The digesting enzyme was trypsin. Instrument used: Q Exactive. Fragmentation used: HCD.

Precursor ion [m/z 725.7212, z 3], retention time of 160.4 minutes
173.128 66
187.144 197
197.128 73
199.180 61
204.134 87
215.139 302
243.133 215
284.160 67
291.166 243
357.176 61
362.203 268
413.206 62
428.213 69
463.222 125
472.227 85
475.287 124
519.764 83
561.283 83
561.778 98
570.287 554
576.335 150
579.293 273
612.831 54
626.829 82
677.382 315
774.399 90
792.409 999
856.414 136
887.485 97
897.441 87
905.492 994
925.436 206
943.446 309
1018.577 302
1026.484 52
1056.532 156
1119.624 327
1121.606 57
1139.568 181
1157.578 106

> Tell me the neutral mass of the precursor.
2174.142 Da, from (m/z − 1.00728) × 3.

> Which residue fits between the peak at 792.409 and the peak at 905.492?
Gap: 113.083 | Match: leucine or isoleucine (L/I) | Residue mass: 113.084

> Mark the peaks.
204.13 y2; 215.14 a2; 243.13 b2; 291.17 y3; 357.18 b3; 362.20 y4; 428.21 b4; 463.22 b9-H2O^2; 472.23 b9^2; 475.29 y5; 519.76 b10-H2O^2; 570.29 b11-H2O^2; 576.34 y6; 579.29 b11^2; 626.83 b12-H2O^2; 677.38 y7; 774.40 y8-H2O; 792.41 y8; 856.41 b8; 887.49 y9-H2O; 905.49 y9; 925.44 b9-H2O; 943.45 b9; 1018.58 y10; 1056.53 b10; 1119.62 y11; 1139.57 b11-H2O; 1157.58 b11

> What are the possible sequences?
  LENAKDNASITLLDTTIASGK	0.99

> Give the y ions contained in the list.
y2, y3, y4, y5, y6, y7, y8, y9, y10 and y11.